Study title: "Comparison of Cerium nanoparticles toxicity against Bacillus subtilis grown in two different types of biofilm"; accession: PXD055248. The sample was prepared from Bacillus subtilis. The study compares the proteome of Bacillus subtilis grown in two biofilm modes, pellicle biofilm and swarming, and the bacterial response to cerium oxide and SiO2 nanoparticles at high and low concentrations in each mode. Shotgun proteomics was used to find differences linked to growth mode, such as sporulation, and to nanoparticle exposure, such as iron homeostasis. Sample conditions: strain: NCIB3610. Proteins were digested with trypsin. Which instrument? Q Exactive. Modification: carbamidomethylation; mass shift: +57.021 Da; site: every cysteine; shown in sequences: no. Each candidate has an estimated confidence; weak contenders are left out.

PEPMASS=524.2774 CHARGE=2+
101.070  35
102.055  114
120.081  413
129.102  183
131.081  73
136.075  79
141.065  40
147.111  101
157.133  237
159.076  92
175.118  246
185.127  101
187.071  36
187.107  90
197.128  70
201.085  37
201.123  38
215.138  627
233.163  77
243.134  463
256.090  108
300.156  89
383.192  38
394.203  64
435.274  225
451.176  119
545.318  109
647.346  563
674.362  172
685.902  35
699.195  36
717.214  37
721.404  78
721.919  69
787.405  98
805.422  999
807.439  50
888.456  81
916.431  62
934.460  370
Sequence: IEGTPDLFR
Assignment confidence: confident
Other candidates: nothing close
Modified residues: none; Error: +0.6 ppm; Matched intensity: 69%; Cleavages seen: 6 of 8; From protein: GMP synthase [glutamine-hydrolyzing] (guaA, P29727); Residues: 114-122; Taxon: Bacillus subtilis; Observed mass: 1046.540 Da
Labelled peaks:
102.06: Imm-E
120.08: Imm-F
131.08: internal GT-CO
141.07: internal GT-H2O
159.08: internal GT
175.12: y(1)
187.07: internal EG
215.14: a(2)
243.13: b(2)
300.16: b(3)
383.19: b(4)-H2O
394.20: y(7)-H2O++
435.27: y(3)
647.35: y(5)
787.41: y(7)-H2O
805.42: y(7)
934.46: y(8)